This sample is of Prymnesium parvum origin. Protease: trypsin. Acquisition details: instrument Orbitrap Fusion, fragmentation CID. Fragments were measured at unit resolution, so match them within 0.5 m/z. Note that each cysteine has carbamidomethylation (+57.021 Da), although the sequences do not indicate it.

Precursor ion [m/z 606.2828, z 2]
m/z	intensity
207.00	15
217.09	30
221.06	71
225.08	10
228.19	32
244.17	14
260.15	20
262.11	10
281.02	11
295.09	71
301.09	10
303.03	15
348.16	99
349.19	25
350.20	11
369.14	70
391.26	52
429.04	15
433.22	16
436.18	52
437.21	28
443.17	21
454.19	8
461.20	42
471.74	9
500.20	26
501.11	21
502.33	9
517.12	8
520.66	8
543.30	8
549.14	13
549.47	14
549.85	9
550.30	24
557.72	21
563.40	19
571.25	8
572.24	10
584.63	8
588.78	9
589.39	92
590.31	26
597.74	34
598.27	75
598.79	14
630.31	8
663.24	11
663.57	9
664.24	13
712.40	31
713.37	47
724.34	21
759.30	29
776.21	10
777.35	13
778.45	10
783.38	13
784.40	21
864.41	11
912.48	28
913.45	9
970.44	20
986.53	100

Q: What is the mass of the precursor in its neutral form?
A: 1210.551 Da, obtained as 2 × (m/z − 1.00728).

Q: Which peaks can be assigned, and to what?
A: 436.18 is y4, 712.40 is y6, 759.30 is b7-NH3, 500.20 is b5, 429.04 is b4, 244.17 is y2-H2O, 783.38 is y7, 549.14 is y5 or y10²⁺, 663.24 is b6, 262.11 is y2, 776.21 is b7, 301.09 is b3

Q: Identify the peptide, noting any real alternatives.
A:
1) DGQQAYLSSSR (confident, 99%)

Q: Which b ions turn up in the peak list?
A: b3, b4, b5, b6 and b7.

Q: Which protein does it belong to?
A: mannose-6-phosphate isomerase (AB1Y20_015158, A0AB34JWY4), residues 462 to 472.

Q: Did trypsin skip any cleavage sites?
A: No missed sites.

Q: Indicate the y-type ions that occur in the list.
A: y2, y4, y6 and y7.